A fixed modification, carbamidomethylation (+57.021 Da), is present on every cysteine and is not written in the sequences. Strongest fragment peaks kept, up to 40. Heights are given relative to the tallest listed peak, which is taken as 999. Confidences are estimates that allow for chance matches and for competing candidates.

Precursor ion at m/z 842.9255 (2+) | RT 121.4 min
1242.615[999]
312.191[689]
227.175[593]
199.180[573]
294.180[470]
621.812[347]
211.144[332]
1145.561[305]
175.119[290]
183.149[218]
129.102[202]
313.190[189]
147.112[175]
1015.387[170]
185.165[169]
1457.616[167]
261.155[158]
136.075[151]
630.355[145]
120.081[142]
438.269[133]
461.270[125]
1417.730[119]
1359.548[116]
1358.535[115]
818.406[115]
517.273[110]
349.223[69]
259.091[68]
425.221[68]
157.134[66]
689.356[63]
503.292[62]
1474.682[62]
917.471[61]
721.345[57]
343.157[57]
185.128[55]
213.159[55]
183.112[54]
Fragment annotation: 175.119 -> y1 | 503.292 -> y5 | 689.356 -> y7 | 818.406 -> y8 | 917.471 -> y9 | 1145.561 -> y11 | 1242.615 -> y12 | 621.812 -> y12 2+ | 211.144 -> b2 | 312.191 -> b3 | 294.180 -> b3-H2O | 425.221 -> b4-H2O | 183.149 -> a2 | 157.134 -> internal LA-CO | 185.128 -> internal LA
Suggested sequence: [Delta:H(2)C(2)]-LATMPPMVEGEGLASR (85%)
Modified residues: an acetaldehyde adduct on the N-terminus
Theoretical neutral mass: 1683.8324 Da
Intensity explained: 51%
Bond coverage: 9 of 15
Precursor neutral mass: 1683.836 Da

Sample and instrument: Sample organism: Mus musculus. Conditions of this sample: material: whole brain lysate immunoprecipitate; treatment: control IgG IP; extract: gel plug in-gel tryptic digest. Enzymatic digestion was performed using trypsin. Acquisition details: instrument Q Exactive Plus, fragmentation HCD.